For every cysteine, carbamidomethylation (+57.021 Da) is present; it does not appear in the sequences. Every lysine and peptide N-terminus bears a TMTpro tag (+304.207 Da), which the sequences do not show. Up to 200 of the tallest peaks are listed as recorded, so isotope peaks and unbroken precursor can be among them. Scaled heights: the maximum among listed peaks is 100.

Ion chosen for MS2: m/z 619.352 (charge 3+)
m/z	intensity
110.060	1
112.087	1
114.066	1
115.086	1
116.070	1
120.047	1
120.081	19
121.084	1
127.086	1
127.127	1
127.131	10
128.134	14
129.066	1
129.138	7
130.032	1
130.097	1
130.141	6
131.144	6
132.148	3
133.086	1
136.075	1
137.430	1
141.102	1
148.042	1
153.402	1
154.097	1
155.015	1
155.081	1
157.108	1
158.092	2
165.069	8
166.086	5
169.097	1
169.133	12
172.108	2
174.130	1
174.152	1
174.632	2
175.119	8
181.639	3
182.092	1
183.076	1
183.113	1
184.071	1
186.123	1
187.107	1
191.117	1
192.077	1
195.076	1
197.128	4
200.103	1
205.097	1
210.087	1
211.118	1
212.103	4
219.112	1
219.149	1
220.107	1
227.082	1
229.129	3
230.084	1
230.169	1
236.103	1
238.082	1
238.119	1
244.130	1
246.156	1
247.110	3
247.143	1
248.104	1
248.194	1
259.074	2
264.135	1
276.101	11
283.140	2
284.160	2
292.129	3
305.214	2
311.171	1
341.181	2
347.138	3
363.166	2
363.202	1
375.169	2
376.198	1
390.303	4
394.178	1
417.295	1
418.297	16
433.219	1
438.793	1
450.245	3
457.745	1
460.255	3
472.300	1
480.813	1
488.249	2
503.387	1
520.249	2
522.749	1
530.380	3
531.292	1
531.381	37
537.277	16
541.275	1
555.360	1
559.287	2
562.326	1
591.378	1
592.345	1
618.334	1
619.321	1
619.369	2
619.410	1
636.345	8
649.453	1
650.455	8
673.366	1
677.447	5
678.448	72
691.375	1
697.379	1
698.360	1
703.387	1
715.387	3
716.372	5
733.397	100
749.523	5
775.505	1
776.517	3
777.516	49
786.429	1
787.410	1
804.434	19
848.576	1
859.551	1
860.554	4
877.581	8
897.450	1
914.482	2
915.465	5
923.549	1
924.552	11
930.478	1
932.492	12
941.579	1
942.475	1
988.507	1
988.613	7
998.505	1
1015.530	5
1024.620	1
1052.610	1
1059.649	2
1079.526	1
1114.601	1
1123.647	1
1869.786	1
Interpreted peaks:
m/z 175.119: y1+ +R
m/z 246.156: y2+ +A
m/z 450.245: y4+ +GF
m/z 537.277: y5+ +S
m/z 636.345: y6+ +V
m/z 733.397: y7+ +P
m/z 804.434: y8+ +A
m/z 932.492: y9+ +Q
m/z 1079.526: y10+ +M[Oxidation]
m/z 418.297: b1+ +L
m/z 531.381: b2+ +L
m/z 678.448: b3+ +F
m/z 777.516: b4+ +V
m/z 924.552: b5+ +M[Oxidation]
m/z 1052.610: b6+ +Q
m/z 1123.647: b7+ +A
m/z 157.108: y1-H2O+
m/z 158.092: y1-NH3+
m/z 229.129: y2-NH3+
m/z 376.198: y3-NH3+
m/z 433.219: y4-NH3+
m/z 520.249: y5-NH3+
m/z 715.387: y7-H2O+
m/z 716.372: y7-NH3+
m/z 786.429: y8-H2O+
m/z 787.410: y8-NH3+
m/z 914.482: y9-H2O+
m/z 915.465: y9-NH3+
m/z 457.745: y9-H2O++
m/z 1015.530: y10-CH4SO+
m/z 1114.601: y11-CH4SO+
m/z 860.554: b5-CH4SO+
m/z 988.613: b6-CH4SO+
m/z 1059.649: b7-CH4SO+
m/z 390.303: a1+
m/z 503.387: a2+
m/z 650.455: a3+
m/z 749.523: a4+
m/z 1024.620: a6+
m/z 141.102: int. AP-CO
m/z 169.097: int. AP
m/z 169.133: int. PV-CO
m/z 172.108: int. QA-CO
m/z 187.107: int. VS
m/z 191.117: int. FA-CO
m/z 197.128: int. PV
m/z 200.103: int. QA
m/z 205.097: int. GF
m/z 219.112: int. FA
m/z 219.149: int. FV-CO
m/z 244.130: int. VSG
m/z 247.110: int. VM[Oxidation]
m/z 247.143: int. FV
m/z 248.104: int. M[Oxidation]Q-CO
m/z 276.101: int. M[Oxidation]Q
m/z 284.160: int. PVS
m/z 292.129: int. SGF
m/z 341.181: int. PVSG
m/z 347.138: int. M[Oxidation]QA
m/z 363.166: int. SGFA
m/z 375.169: int. VM[Oxidation]Q
m/z 394.178: int. FVM[Oxidation]
m/z 488.249: int. PVSGF
m/z 559.287: int. PVSGFA
m/z 112.087: imm(R-NH3)
m/z 120.081: imm(F)
m/z 305.214: tag ion
m/z 127.127: tag reporter
m/z 127.131: tag reporter
m/z 128.134: tag reporter
m/z 129.138: tag reporter
m/z 130.141: tag reporter
m/z 131.144: tag reporter
m/z 132.148: tag reporter
m/z 121.084: imm(F) isotope
Proposed peptides:
- LLFVM[Oxidation]QAPVSGFAR (0.99)
Modifications: oxidation on M5

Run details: Digestion enzyme: trypsin. Which instrument? Orbitrap Exploris 480. These are deconvoluted peaks, so an ion of higher charge, the precursor included, can appear at its 1+ m/z.